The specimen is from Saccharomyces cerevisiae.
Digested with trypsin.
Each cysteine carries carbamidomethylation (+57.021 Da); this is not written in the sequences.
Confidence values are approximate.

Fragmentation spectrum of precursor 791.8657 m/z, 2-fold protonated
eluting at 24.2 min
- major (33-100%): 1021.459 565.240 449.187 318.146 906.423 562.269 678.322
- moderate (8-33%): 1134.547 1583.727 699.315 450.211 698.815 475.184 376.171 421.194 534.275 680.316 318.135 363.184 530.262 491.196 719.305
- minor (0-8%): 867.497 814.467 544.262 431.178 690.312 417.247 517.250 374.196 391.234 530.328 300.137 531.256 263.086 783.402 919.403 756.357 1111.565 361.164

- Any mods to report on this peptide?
  No, nothing to report.

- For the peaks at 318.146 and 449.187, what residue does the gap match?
  Gap: 131.041 | Match: methionine (M) | Residue mass: 131.040

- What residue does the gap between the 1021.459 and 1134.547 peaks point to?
  The difference is 113.088, which corresponds to leucine or isoleucine (L/I), residue mass 113.084.

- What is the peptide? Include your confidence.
  SVMMIDDLLDSGMR (0.99)

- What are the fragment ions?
  y3+ = 363.184, y4+ = 450.211, y5+ = 565.240, y6+ = 678.322, y8+ = 906.423, y9+ = 1021.459, y10+ = 1134.547, y12++ = 698.815, b3+ = 318.146, b4+ = 449.187, b5+ = 562.269, y12-NH3++ = 690.312, b3-H2O+ = 300.137, b4-H2O+ = 431.178, b5-H2O+ = 544.262, a4+ = 421.194, a5+ = 534.275, int MM = 263.086, int MMI = 376.171, int MIDD = 475.184, int MMID = 491.196, y12++ isotope = 699.315